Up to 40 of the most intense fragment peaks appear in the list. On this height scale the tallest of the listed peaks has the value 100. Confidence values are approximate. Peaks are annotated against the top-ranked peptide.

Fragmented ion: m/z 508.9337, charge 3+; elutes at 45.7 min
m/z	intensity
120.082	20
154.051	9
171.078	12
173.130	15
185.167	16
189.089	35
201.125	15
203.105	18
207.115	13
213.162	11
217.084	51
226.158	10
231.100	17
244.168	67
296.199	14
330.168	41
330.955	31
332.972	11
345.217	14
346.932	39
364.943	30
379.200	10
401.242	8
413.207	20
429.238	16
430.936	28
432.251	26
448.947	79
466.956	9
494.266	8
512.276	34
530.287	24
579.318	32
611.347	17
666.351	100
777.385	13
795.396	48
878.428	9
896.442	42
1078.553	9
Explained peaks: y2 at 244.168 | y3 at 345.217 | y4 at 432.251 | y5 at 579.318 | y6 at 666.351 | y7 at 795.396 | y8 at 896.442 | b2 at 217.084 | b3 at 330.168 | b4 at 429.238 | b5 at 530.287 | y2-H2O at 226.158 | y7-H2O at 777.385 | y8-H2O at 878.428 | y10-H2O at 1078.553 | b5-H2O at 512.276 | b6-H2O at 611.347 | a2 at 189.089 | a4 at 401.242 | internal VT-CO at 173.130 | internal LV-CO at 185.167 | internal VT at 201.125 | internal TE-CO at 203.105 | internal LV at 213.162 | internal TE at 231.100 | imm F at 120.082
First choice: SELVTVTESFSTPK (very high, 99%)
Mods: none
Explained intensity: 69%
Backbone bonds with an ion: 11 of 13
From protein: Platelet endothelial cell adhesion molecule (PECAM1, P16284)
Order taken from the database: S1-E2, P13-K14

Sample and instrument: Taxonomy: Homo sapiens. Protease: trypsin. Peptides were fragmented with HCD.